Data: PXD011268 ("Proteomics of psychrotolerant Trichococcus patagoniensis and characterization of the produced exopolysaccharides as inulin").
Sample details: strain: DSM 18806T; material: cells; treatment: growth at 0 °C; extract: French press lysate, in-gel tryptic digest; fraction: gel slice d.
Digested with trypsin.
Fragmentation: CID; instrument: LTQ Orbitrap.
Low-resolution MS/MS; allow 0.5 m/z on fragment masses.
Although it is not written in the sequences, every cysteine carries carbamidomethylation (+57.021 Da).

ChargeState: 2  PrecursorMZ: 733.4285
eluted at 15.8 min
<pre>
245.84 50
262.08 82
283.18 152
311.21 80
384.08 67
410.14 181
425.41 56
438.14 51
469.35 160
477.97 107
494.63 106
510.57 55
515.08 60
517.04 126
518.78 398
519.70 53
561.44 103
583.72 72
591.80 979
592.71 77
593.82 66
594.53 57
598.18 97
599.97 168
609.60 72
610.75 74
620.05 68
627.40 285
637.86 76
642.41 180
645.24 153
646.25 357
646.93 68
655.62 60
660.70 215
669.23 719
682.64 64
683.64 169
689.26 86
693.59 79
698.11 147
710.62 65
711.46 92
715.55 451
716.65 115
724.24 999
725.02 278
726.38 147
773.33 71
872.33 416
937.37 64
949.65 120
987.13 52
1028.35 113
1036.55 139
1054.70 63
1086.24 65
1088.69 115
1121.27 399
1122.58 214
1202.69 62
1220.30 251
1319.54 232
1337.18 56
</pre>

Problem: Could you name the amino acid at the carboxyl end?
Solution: Lysine (K).

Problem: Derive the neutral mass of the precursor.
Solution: 1464.842 Da, calculated as (m/z − 1.00728) × 2.

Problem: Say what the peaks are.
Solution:
y2 245.84
y5 517.04
y6 645.24
y7 773.33
y8 872.33
y10 1028.35
y12++ 591.80
y13++ 642.41
b5 438.14
b12 1121.27
b13 1220.30
b14 1319.54
b6-NH3 477.97
a5 410.14
precursor-H2O++ 724.24

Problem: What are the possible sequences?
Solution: (pyro)-QATPGGVVKKGDVVK [0.99]

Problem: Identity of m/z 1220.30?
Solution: m/z 1220.30: b13, the first 13 residues (QATPGGVVKKGDV), charge 1+.

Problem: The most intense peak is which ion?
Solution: The ion observed at m/z 724.24 is precursor-H2O++. It represents the whole peptide after loss of water.

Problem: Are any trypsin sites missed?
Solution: 2 missed, following K9 and K10.